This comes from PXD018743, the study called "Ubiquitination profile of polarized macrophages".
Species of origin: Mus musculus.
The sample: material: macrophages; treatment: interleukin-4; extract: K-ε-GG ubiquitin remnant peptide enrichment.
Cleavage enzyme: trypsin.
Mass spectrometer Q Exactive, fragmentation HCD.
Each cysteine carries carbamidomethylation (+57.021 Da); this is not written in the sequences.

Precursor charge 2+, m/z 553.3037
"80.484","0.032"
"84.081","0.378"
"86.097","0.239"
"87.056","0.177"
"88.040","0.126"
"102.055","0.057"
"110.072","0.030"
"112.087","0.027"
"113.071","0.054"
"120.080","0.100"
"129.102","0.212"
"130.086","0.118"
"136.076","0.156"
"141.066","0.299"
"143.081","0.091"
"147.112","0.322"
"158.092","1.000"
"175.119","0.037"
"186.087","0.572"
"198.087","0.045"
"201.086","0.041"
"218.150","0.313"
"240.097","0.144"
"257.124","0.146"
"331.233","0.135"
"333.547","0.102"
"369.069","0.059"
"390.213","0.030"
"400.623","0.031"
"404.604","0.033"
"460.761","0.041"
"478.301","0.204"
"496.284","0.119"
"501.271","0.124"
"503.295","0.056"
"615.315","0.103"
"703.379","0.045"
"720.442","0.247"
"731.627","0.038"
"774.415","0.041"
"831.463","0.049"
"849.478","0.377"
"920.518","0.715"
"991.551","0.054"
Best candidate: NAAEK[GG]FLAK - 99%
PTMs: a diglycine remnant of ubiquitin on K5; Elemental formula: C49H80N14O15; Theoretical neutral mass: 1104.5928 Da; Error: +0.1 ppm; Matched intensity: 81%; Protein: Interferon-inducible double-stranded RNA-dependent protein kinase activator A (Prkra, Q9WTX2); Observed mass: 1104.593 Da
Identified fragments:
Imm-K-NH3 84.081
Imm-L/I 86.097
a(1) 87.056
Imm-E 102.055
Imm-F 120.080
y(1)-H2O 129.102
y(1)-NH3 130.086
internal AA 143.081
y(1) 147.112
a(2) 158.092
b(2) 186.087
internal AE 201.086
y(2) 218.150
b(3)-NH3 240.097
b(3) 257.124
y(3) 331.233
internal K[GG]F 390.213
y(7)++ 460.761
y(4) 478.301
y(8)++ 496.284
internal K[GG]FL 503.295
y(5) 720.442
y(6)-H2O 831.463
y(6) 849.478
y(7) 920.518
y(8) 991.551